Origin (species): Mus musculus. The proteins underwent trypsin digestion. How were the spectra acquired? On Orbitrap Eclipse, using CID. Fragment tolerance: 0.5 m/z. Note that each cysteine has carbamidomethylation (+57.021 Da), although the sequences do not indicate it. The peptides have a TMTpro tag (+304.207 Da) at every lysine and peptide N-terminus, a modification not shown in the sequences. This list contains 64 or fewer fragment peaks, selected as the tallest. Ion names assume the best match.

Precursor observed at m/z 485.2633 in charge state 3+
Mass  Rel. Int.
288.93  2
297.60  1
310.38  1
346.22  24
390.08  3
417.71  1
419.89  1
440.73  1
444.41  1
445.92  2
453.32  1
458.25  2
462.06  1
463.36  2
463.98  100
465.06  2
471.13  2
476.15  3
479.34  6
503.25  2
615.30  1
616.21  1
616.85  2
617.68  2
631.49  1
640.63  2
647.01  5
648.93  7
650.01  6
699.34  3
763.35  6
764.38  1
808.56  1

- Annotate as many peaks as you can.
  y4 (390.08); y7 +M[+15.9949]LI (763.35); b3++ +RDD (346.22); b5++ +M[+15.9949]L (476.15); b9++ (640.63); precursor-H2O+++ (479.34); y7 iso1 (764.38)

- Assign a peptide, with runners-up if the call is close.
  {"RDDM[+15.9949]LITGGR": "99%"}

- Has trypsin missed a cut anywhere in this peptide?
  It contains 1, located after R1.

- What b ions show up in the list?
  b3, b5 and b9.

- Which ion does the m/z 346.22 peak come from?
  That's b3++ at m/z 346.22, in other words the first 3 residues (RDD), charge 2+.

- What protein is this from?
  Aldehyde oxidase 3 (Aox3, G3X982), residues 835 to 844.